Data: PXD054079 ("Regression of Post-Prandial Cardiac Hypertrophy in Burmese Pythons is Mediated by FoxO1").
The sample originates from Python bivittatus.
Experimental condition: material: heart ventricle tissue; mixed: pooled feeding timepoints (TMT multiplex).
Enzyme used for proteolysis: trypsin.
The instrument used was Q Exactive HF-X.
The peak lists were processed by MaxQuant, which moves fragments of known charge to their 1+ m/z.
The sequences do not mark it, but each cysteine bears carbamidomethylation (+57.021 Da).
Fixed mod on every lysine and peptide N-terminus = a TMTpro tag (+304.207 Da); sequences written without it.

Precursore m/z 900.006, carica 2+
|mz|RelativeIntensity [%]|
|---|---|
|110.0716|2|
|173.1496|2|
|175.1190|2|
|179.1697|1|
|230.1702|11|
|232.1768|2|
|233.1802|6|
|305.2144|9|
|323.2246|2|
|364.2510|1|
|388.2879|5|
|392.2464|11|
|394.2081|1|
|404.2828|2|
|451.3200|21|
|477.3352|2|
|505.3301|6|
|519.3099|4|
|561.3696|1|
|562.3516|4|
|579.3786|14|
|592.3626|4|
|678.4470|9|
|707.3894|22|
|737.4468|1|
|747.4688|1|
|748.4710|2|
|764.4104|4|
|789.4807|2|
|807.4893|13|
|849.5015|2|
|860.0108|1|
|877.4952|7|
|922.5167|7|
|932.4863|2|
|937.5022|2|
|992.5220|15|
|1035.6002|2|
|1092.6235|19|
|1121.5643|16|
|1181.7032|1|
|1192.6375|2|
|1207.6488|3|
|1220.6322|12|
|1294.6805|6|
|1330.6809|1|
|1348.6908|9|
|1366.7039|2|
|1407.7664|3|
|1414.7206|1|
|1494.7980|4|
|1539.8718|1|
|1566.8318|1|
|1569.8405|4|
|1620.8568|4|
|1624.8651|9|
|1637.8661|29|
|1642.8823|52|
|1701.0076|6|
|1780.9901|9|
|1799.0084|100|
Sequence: SLSDGLDEVQK
Reliability: high
Formula: C65[13C]14H133N15[15N]4O27
Calculated mass: 1797.9969 Da
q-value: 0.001
From protein: Metaxin-2 (MTX2, A0A9F5MVJ6)
Protein's organism: Python bivittatus
Specificity: one end was not made by the enzyme
Residues whose order the peaks leave open: none
Fragment assignments:
  1799.0084 p
  707.3894 b4
  451.3200 y1
  1092.6235 y7
  1121.5643 b8
  992.5220 b7
  579.3786 y2
  807.4893 y4
  1220.6322 b9
  392.2464 b1
  305.2144 intact tag
  1348.6908 b10
  678.4470 y3
  922.5167 y5
  877.4952 b6
  505.3301 b2
  1294.6805 y9
  592.3626 b3
  764.4104 b5
  562.3516 y2-NH3
  1207.6488 y8
  1407.7664 y10
  789.4807 y4-H2O
  477.3352 a2
  1192.6375 a9
  849.5015 a6
  1035.6002 y6
  364.2510 a1
  561.3696 y2-H2O
  1330.6809 b10-H2O